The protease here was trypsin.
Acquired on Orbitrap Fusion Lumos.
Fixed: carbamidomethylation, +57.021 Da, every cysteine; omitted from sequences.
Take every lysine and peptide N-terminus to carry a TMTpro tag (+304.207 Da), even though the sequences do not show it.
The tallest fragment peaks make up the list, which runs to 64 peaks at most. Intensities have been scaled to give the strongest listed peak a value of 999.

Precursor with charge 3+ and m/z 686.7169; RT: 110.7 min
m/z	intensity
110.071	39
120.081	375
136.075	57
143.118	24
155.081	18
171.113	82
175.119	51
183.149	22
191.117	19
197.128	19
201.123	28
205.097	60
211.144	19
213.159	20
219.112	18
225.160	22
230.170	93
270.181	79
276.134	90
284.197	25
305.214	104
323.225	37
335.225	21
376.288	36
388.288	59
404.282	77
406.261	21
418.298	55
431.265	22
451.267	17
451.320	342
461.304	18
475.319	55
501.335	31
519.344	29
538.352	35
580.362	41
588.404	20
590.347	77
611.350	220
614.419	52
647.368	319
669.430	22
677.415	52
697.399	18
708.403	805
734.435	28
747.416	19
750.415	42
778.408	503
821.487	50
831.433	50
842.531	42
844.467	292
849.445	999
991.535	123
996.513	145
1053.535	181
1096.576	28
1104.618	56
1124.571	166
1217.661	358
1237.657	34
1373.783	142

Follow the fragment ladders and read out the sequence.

The uncharged mass of the precursor at m/z 686.7169 (3+) is 2057.129 Da.

y series read C-terminus first; origin at water plus a proton (19.018):
y1 451.320: +432.302 = K(+304.21)
y2 611.350: +160.030 = C(+57.02)
y3 708.403: +97.053 = P
y4 821.487: +113.084 = L/I
What is left from the last y ion to MH+: 1236.65 = an unassigned stretch

Start at 1.007 (a proton) and follow the b series from the N-terminus:
b1 404.282: +403.275 = V with the terminal +304.21
b2 475.319: +71.037 = A
b3 590.347: +115.028 = D
b4 647.368: +57.021 = G
b5 778.408: +131.040 = M
b6 849.445: +71.037 = A
b7 996.513: +147.068 = F
b8 1053.535: +57.022 = G
b9 1124.571: +71.036 = A
b10 1237.657: +113.086 = L/I

This spectrum was matched to VADGMAFGALLPCK, which has a computed mass of 2057.130 Da. The ladders do not distinguish L from I.

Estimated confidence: almost certain
Matched peaks: y1 at 451.320 | y2 at 611.350 | y3 at 708.403 | y4 at 821.487 | b1 at 404.282 | b2 at 475.319 | b3 at 590.347 | b4 at 647.368 | b5 at 778.408 | b6 at 849.445 | b7 at 996.513 | b8 at 1053.535 | b9 at 1124.571 | b10 at 1237.657 | b6-H2O at 831.433 | a1 at 376.288 | a5 at 750.415 | a9 at 1096.576 | LP-CO internal at 183.149 | AF-CO internal at 191.117 | FG internal at 205.097 | LP internal at 211.144 | AF internal at 219.112 | AFG internal at 276.134 | F immonium at 120.081 | whole tag at 305.214